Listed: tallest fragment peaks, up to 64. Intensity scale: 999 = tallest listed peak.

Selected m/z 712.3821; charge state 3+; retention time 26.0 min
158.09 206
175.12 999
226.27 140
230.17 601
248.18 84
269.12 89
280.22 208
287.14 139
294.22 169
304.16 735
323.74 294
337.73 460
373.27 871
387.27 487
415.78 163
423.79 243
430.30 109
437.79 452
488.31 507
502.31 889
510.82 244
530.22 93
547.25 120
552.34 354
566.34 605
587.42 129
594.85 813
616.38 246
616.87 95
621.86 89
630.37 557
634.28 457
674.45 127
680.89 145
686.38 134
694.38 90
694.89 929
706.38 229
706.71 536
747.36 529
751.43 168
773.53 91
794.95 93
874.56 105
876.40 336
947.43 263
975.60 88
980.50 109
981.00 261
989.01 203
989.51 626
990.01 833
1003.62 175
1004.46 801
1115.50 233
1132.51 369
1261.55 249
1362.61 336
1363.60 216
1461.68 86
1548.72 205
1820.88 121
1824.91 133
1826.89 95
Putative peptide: [+229.1629]-K[+229.1629]SVTEQGAELSNEER (prob. 99%)
Explained intensity: 69%
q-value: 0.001
Organism: Homo sapiens
Order not fixed by the main ion series: N12-E13
Labelled peaks: 158.09: y1-NH3 | 175.12: y1 | 230.17: whole tag | 287.14: y2-NH3 | 294.22: b1^2 | 304.16: y2 | 337.73: b2^2 | 387.27: b3^2 | 437.79: b4^2 | 502.31: b5^2 | 530.22: y4-NH3 | 547.25: y4 | 566.34: b6^2 | 587.42: b1 | 594.85: b7^2 | 621.86: b8-NH3^2 | 630.37: b8^2 | 634.28: y5 | 674.45: b2 | 686.38: b9-NH3^2 | 694.89: b9^2 | 706.38: parent-H2O^3 | 706.71: parent-NH3^3 | 747.36: y6 | 751.43: b10^2 | 773.53: b3 | 794.95: b11^2 | 874.56: b4 | 876.40: y7 | 947.43: y8 | 981.00: b14^2 | 1003.62: b5 | 1004.46: y9 | 1115.50: y10-NH3 | 1132.51: y10 | 1261.55: y11 | 1362.61: y12 | 1461.68: y13 | 1548.72: y14

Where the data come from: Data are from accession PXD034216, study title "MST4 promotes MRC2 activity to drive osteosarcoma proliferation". Origin (species): Homo sapiens. Sample conditions: strain: SaOS-2; material: osteosarcoma cells; tmt mix: MST4 overexpression and empty vector control, three replicates each. Protein digestion was performed with trypsin. Instrument: Orbitrap Fusion, HCD.